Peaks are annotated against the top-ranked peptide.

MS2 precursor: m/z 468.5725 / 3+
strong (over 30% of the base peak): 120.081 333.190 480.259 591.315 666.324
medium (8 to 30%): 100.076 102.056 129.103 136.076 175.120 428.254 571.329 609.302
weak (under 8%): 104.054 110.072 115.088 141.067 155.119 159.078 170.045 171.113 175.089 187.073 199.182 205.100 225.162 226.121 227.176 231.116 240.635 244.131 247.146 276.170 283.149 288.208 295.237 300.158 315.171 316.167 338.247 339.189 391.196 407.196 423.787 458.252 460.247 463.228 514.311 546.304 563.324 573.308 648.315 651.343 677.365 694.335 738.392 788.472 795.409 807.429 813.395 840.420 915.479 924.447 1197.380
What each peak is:
- y1 +R, 175.12
- y2 +T, 276.17
- y3 +G, 333.19
- y4 +F, 480.26
- y4++, 240.64
- y5 +E, 609.30
- y6 +G, 666.32
- y7 +F, 813.40
- y7++, 407.20
- b2 +KD, 244.13
- b4 +LA, 428.25
- b5 +Y, 591.32
- b6 +F, 738.39
- b7 +G, 795.41
- b8 +E, 924.45
- y3-NH3, 316.17
- y4-NH3, 463.23
- y6-H2O, 648.32
- b2-H2O, 226.12
- b5-H2O, 573.31
- a5, 563.32
- internal-GT-H2O, 141.07
- internal-GT, 159.08
- internal-GE, 187.07
- internal-FG, 205.10
- internal-DLA, 300.16
- immonium E, 102.06
- immonium F, 120.08
- immonium Y, 136.08
Peptide call: KDLAYFGEFGTR
Confidence in the match: 0.99
Modifications: none; Error: +5.4 ppm; Intensity explained: 77%; Backbone bonds with an ion: 9 of 11; Organism: Acididesulfobacillus acetoxydans

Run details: Organism(s): Acididesulfobacillus acetoxydans. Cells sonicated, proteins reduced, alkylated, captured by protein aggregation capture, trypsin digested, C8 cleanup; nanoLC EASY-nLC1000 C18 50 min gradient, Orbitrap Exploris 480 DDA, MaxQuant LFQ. Experimental condition: strain: DSM 29876; material: cells; medium: anoxic basal medium with glycerol and yeast extract; time: mid-exponential phase; treatment: sulfate as electron acceptor (20 mM sulfate). The proteins had been digested by trypsin. Fragment spectra were generated by HCD and measured on Orbitrap Exploris 480.